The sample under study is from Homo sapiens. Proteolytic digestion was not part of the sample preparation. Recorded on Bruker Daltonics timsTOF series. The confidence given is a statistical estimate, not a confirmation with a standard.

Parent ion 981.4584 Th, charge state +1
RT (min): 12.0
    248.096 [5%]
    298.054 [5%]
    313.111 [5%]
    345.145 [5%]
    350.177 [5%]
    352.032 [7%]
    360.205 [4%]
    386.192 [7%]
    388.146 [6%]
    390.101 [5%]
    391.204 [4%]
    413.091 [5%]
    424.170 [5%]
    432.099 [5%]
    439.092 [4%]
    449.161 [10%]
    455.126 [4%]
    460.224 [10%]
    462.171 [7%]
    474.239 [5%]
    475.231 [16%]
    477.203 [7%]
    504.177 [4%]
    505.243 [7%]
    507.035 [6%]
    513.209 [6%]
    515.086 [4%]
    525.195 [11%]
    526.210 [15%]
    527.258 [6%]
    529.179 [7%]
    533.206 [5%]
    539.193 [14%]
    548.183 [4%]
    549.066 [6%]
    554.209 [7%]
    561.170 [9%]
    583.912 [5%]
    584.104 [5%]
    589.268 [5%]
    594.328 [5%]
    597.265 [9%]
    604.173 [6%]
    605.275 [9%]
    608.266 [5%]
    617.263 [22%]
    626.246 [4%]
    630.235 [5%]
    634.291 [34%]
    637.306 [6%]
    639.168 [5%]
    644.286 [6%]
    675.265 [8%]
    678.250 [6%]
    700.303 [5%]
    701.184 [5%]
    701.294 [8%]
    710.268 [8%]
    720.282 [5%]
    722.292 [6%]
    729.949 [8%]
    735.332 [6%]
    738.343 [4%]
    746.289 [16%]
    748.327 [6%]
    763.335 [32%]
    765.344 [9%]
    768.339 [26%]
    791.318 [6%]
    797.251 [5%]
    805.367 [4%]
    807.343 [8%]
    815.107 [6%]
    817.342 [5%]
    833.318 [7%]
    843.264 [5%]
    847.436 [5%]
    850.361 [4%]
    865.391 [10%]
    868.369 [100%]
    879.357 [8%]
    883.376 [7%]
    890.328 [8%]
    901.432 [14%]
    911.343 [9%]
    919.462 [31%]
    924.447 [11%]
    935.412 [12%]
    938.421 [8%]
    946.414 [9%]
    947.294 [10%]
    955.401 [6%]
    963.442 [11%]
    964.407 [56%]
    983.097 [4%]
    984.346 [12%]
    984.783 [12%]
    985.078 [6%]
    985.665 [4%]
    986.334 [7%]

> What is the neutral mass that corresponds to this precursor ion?
980.451 Da, from (m/z − 1.00728) × 1.

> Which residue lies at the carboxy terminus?
Leucine or isoleucine (L/I).

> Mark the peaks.
605.275 = y6 | 768.339 = y7 +Y | 924.447 = y8 +R | 505.243 = b5 | 634.291 = b6 +E | 763.335 = b7 +E | 850.361 = b8 +S | 617.263 = b6-NH3 | 735.332 = a7 | 963.442 = prec-H2O | 391.204 = int RYA

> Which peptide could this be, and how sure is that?
GRYAGEESL
Probability: 99%

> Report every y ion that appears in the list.
y6, y7 and y8.

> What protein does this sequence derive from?
Retinoic acid-induced protein 1 (RAI1, Q7Z5J4), residues 110 to 118.

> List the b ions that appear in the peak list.
b5, b6, b7 and b8.